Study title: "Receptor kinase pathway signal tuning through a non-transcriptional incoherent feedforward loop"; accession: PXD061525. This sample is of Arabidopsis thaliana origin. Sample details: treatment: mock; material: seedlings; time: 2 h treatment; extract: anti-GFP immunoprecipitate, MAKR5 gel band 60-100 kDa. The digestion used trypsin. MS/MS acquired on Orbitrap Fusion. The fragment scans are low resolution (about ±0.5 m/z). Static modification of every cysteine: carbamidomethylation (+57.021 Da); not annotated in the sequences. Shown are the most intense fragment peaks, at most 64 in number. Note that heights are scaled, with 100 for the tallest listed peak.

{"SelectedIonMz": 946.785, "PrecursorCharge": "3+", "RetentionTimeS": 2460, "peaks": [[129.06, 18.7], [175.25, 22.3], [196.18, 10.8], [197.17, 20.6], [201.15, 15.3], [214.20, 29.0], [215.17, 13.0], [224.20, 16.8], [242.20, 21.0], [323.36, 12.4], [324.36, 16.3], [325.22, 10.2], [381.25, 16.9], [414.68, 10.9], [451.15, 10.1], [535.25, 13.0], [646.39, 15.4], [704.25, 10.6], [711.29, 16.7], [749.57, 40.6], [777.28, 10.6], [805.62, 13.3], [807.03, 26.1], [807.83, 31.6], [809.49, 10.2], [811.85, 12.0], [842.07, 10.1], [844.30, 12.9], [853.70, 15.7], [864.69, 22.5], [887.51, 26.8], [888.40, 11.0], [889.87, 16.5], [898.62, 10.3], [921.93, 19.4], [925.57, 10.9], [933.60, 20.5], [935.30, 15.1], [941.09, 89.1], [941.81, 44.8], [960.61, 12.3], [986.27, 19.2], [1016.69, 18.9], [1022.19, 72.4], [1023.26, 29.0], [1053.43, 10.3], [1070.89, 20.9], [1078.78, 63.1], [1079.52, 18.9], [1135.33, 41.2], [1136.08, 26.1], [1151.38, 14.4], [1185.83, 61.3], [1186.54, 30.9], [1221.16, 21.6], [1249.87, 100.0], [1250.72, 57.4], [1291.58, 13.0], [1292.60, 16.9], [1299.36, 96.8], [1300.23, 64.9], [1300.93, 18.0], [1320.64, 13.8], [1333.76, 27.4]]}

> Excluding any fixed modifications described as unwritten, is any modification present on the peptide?
No, none to report.

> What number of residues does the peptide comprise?
25 residues.

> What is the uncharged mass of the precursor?
By the relation M = (m/z − 1.00728) × 3, M is 2837.333 Da.

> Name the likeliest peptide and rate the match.
#1 QLVGATLLAEDDDRPELDEGEFYSR | 0.99

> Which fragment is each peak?
y1	175.25
y7	887.51
y13++	807.03
y14++	864.69
y15++	921.93
y17++	1022.19
y18++	1078.78
y19++	1135.33
y20++	1185.83
y21++	1221.16
y22++	1249.87
y23++	1299.36
b2	242.20
b2-H2O	224.20
b3-H2O	323.36
b3-NH3	324.36
b4-NH3	381.25
b16-H2O++	853.70
a2	214.20
y12++ or b14++	749.57
prec-H2O+++	941.09
y7 M+1	888.40

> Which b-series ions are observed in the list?
b2.

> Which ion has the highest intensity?
m/z 1249.87 represents y22++, namely the last 22 residues (GATLLAEDDDRPELDEGEFYSR), charge 2+.

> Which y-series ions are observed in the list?
y1, y7, y13, y14, y15, y17, y18, y19, y20, y21, y22 and y23.

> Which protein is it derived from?
16S rRNA processing protein RimM family (C24_LOCUS24707, A0A5S9YCN4), residues 159 to 183 (other genes whose proteins hold it: 3).